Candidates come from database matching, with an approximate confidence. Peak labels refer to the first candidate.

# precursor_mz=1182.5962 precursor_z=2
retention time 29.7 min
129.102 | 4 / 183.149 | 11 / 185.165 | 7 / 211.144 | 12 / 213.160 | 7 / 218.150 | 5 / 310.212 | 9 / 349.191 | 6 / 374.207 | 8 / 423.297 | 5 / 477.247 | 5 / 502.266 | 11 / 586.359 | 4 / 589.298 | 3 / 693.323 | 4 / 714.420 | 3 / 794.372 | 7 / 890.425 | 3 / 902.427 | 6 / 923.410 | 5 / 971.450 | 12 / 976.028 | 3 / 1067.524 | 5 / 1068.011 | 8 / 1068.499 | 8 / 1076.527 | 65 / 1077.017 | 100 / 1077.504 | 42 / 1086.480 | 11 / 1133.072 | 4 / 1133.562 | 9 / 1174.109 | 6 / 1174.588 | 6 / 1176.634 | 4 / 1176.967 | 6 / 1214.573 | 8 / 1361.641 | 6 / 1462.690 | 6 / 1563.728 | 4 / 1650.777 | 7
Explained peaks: 129.102 = y1-H2O, 183.149 = internal LP-CO, 185.165 = a2, 211.144 = internal LP, 213.160 = b2, 218.150 = y2, 310.212 = b3, 349.191 = y3, 374.207 = internal PIY, 423.297 = b4, 477.247 = y4, 502.266 = internal PIYQ, 586.359 = b5, 589.298 = internal PIYQS, 693.323 = y6, 714.420 = b6, 794.372 = y7, 923.410 = y8, 971.450 = y16++, 1068.011 = y18-NH3++, 1076.527 = y18++, 1086.480 = y9, 1214.573 = y10, 1361.641 = y11, 1462.690 = y12, 1563.728 = y13, 1650.777 = y14
Proposed peptide: VLPIYQSTTFKYETSEQMAK (firm)
Molecular formula: C107H166N24O34S
Calculated mass: 2363.1719 Da
Share of listed intensity explained: 55%
Bonds covered: 16 of 19
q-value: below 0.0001
Species: Akkermansia muciniphila
Order not shown by the fragments: V1-L2, S15-E16, A19-K20

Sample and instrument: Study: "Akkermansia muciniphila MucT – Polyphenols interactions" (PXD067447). Organism(s): Akkermansia muciniphila ATCC BAA-835. Conditions of this sample: strain: MucT (ATCC BAA-835); material: cells; medium: basal medium; treatment: vehicle control; time: 21 h. The peptides result from digestion with trypsin. These are HCD spectra acquired on Orbitrap Exploris 480.